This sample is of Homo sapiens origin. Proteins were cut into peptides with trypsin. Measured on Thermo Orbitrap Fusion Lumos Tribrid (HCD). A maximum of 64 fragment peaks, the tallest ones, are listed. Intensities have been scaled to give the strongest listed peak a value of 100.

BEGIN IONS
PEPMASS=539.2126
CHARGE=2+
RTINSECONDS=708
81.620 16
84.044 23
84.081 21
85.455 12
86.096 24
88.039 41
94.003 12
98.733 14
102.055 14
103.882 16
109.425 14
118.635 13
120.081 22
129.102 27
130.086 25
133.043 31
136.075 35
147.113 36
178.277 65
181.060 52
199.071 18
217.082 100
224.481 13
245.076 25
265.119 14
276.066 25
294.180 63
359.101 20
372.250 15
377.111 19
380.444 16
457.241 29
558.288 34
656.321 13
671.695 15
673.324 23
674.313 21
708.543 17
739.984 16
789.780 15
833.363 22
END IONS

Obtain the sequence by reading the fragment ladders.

A precursor at m/z 539.2126 with charge 2+ means a neutral mass of 1076.411 Da.

y ladder, starting at 19.018 for water plus a proton, read from the C-terminus:
y1 147.113: +128.095 = K
y2 294.180: +147.067 = F
y3 457.241: +163.061 = Y
y4 558.288: +101.047 = T
y5 673.324: +115.036 = D
y6 833.363: +160.039 = C(+57.02)
Subtract the last y ion from the whole peptide (MH+): 244.05 = a gap consistent with D + E

So far the sequence reads [244.05 Da]C[Carbamidomethyl]DTYFK, with masses in place of the unread parts.

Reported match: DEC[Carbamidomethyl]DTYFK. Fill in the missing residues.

244.05 Da is DE, whose residues add up to 244.070.
Whole peptide: calculated 1076.412 Da, measured 1076.411.

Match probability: 99%
Assigned peaks:
m/z 84.044: Imm-E-H2O
m/z 84.081: Imm-K-NH3
m/z 88.039: a(1)
m/z 102.055: Imm-E
m/z 120.081: Imm-F
m/z 129.102: y(1)-H2O
m/z 130.086: y(1)-NH3
m/z 133.043: Imm-C(cam)
m/z 136.075: Imm-Y
m/z 147.113: y(1)
m/z 217.082: a(2)
m/z 245.076: b(2)
m/z 265.119: internal-TY
m/z 276.066: internal-C[Carbamidomethyl]D
m/z 294.180: y(2)
m/z 377.111: a(3)
m/z 457.241: y(3)
m/z 558.288: y(4)
m/z 673.324: y(5)
m/z 833.363: y(6)